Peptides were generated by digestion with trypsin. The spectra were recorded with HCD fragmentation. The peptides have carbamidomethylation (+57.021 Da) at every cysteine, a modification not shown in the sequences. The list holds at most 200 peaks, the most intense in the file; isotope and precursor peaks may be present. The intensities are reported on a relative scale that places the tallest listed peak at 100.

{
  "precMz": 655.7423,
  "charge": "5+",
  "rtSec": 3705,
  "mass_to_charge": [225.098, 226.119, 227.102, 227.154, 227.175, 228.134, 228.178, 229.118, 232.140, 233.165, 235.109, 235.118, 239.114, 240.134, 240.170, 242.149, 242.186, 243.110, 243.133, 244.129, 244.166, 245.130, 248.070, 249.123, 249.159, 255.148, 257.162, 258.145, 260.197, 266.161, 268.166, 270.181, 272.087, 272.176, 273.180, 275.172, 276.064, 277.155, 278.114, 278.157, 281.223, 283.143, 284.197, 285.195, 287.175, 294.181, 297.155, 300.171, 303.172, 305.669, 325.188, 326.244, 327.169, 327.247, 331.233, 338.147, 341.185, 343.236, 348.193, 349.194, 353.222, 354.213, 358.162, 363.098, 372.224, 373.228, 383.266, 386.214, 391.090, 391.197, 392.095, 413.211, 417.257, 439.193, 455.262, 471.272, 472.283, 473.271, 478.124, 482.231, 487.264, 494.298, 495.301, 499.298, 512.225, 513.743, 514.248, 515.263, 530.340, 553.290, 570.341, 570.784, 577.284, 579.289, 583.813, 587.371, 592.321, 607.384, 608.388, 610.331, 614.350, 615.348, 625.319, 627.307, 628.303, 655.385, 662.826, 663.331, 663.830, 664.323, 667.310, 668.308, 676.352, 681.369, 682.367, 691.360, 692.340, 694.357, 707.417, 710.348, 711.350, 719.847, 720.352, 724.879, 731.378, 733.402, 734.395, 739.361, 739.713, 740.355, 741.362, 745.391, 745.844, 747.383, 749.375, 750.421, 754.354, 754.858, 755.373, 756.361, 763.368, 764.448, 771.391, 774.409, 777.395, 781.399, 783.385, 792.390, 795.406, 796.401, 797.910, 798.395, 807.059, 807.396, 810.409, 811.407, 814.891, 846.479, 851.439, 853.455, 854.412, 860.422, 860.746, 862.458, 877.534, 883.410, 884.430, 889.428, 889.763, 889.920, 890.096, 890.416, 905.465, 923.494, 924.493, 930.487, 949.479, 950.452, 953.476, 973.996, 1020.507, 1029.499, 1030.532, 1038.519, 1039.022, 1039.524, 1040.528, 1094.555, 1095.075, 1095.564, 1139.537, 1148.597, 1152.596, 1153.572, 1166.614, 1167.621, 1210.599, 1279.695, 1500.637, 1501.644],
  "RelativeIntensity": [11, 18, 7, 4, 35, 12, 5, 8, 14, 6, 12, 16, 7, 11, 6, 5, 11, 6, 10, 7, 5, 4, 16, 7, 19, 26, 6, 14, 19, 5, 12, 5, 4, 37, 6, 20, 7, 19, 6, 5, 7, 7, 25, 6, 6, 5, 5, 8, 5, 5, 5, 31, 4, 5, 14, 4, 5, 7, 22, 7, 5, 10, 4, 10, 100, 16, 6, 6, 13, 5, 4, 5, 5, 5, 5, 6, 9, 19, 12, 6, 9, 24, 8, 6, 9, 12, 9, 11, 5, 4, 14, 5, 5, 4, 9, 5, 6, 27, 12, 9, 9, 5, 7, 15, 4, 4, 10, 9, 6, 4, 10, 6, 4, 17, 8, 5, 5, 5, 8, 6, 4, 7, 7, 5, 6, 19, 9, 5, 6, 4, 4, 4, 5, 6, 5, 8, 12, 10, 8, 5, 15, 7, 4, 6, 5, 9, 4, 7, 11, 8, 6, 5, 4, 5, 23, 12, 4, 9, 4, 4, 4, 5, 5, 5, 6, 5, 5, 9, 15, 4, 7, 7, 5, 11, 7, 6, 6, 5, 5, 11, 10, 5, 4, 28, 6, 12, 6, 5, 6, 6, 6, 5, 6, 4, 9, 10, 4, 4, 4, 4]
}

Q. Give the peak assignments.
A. y_3 +GAK (275.17) | y_4 +P (372.22) | y_5 +T (473.27) | y_6 +H (610.33) | y_6++ (305.67) | y_7 +A (681.37) | y_7++ (341.19) | y_8 +E (810.41) | y_9 +I (923.49) | y_10 +D (1038.52) | y_11 +K (1166.61) | y_11++ (583.81) | y_12 +I (1279.70) | y_13++ +W (733.40) | y_14++ +E (797.91) | y_16++ +HK (930.49) | y_17++ +S (974.00) | y_19++ +LE (1095.08) | y_20++ +D (1152.60) | y_21+++ +D (807.06) | y_22+++ +C (860.42) | y_23+++ +S (889.43) | b_3 +VLL (326.24) | b_16++ (905.47) | y_3-H2O (257.16) | y_3-NH3 (258.15) | y_4-H2O (354.21) | y_5-H2O (455.26) | y_5-H2O++ (228.13) | y_6-H2O (592.32) | y_6-NH3++ (297.16) | y_8-H2O (792.39) | y_10-H2O (1020.51) | y_11-H2O (1148.60) | y_13-NH3++ (724.88) | y_15-NH3++ (853.46) | int(PGA) (226.12) | int(LLG) (284.20) | int(TPGA) (327.17) | int(EAH) (338.15) | int(DLE) (358.16) | int(SCD) (363.10) | int(CDD) (391.09) | int(EAHT) (439.19) | int(SCDD) (478.12) | b_3 isotope (327.25) | y_4 isotope (373.23) | int(CDD) isotope (392.10) | y_7 isotope (682.37) | y_21+++ isotope (807.40) | y_8 isotope (811.41) | y_23+++ isotope (889.76) | y_23+++ 2nd isotope (890.10) | y_9 isotope (924.49) | y_10 isotope (1039.52) | y_10 2nd isotope (1040.53) | y_11 isotope (1167.62)

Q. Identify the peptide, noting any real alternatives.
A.
1) VLLLGLSCDDLESHKEWIKDIEAHTPGAK (0.99)

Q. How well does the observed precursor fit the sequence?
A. m/z calculated: 655.7413. Resulting error: +1.5 ppm.